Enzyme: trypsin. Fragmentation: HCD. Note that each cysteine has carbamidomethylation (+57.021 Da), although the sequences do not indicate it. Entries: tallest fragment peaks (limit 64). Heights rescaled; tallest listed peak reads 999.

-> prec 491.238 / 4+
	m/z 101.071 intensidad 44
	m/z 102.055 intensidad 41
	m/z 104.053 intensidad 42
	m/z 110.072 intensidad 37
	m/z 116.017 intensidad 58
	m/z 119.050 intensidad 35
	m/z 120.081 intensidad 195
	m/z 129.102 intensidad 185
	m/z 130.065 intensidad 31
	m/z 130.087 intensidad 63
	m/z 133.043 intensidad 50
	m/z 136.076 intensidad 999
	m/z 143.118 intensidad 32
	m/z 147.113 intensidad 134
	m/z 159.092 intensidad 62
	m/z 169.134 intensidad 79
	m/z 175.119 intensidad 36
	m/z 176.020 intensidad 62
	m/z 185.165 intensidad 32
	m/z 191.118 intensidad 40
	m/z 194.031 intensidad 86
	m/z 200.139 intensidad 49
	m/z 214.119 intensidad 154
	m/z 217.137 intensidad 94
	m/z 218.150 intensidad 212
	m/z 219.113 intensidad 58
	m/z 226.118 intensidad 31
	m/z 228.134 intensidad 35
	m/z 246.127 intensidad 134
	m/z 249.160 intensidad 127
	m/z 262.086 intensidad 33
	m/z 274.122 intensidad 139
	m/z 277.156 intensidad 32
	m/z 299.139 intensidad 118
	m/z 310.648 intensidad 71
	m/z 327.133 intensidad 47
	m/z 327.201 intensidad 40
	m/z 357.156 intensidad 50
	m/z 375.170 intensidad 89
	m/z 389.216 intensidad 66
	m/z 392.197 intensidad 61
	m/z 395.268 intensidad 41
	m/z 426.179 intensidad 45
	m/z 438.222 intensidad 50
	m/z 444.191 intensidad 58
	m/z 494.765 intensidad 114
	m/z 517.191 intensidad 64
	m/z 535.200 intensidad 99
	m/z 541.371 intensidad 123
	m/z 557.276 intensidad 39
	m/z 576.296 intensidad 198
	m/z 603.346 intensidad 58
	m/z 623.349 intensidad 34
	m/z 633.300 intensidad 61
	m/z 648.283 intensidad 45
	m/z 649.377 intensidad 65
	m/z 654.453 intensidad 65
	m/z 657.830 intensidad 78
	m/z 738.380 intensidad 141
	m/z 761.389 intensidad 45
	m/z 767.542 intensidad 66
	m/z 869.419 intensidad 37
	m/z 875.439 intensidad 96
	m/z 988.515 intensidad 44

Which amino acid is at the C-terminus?
Residue: lysine (K).

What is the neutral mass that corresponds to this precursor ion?
1960.923 Da; that is (m/z − 1.00728) times 4.

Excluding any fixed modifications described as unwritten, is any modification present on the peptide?
None.

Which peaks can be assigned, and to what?
- 147.113: y1
- 218.150: y2
- 633.300: y5
- 761.389: y6
- 875.439: y7
- 438.222: y7^2+
- 988.515: y8
- 494.765: y8^2+
- 576.296: y9^2+
- 657.830: y10^2+
- 274.122: b2
- 375.170: b3
- 535.200: b4
- 648.283: b5
- 129.102: y1-H2O
- 130.087: y1-NH3
- 200.139: y2-H2O
- 357.156: b3-H2O
- 517.191: b4-H2O
- 133.043: a1
- 246.127: a2
- 228.134: internal LN
- 249.160: internal IY-CO
- 262.086: internal TC
- 277.156: internal IY
- 299.139: internal YY-CO
- 327.133: internal YY
- 136.076: imm. Y
- 159.092: imm. W

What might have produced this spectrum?
CITCIYYLNKNWDAK
Probability: 99%
Could also be: none

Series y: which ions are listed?
y1, y2, y5, y6, y7, y8, y9 and y10.

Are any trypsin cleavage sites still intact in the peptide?
1 altogether: after K10.